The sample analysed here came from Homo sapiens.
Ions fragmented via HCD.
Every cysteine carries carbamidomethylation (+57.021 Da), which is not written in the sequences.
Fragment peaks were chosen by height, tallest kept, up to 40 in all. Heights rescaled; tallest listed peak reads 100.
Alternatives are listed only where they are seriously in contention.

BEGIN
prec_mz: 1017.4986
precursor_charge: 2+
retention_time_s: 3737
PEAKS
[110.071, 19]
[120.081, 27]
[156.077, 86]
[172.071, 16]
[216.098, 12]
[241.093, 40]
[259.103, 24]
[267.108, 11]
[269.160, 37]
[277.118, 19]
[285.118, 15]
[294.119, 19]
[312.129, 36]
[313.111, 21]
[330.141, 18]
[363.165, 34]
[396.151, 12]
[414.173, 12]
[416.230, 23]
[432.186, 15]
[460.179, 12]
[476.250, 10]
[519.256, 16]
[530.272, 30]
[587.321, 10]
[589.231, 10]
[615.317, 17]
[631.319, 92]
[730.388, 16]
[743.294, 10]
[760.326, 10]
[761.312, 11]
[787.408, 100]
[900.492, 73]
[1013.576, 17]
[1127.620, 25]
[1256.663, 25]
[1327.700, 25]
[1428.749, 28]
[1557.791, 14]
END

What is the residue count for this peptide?
It has 19 residues.

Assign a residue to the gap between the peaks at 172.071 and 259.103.
The gap equals 87.032 and corresponds to serine (S), which has a residue mass of 87.032.

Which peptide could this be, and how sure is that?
{"GNSAFETAENILGVTNFIH": "firm, 99%"}

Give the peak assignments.
787.408 = y7+; 631.319 = y5+; 156.077 = y1+; 900.492 = y8+; 241.093 = b3-H2O+; 269.160 = y2+; 312.129 = b4-H2O+; 363.165 = int(TNF); 530.272 = y4+; 1428.749 = y13+; 120.081 = imm(F); 1127.620 = y10+; 1256.663 = y11+; 1327.700 = y12+; 259.103 = b3+; 416.230 = y3+; 313.111 = b4-NH3+; 277.118 = int(FE); 110.071 = imm(H); 330.141 = b4+; 1013.576 = y9+; 172.071 = b2+; 730.388 = y6+; 1557.791 = y14+; 460.179 = b5-NH3+; 216.098 = int(TN); 761.312 = b8-NH3+; 760.326 = b8-H2O+; 589.231 = b6-NH3+; 476.250 = int(TNFI)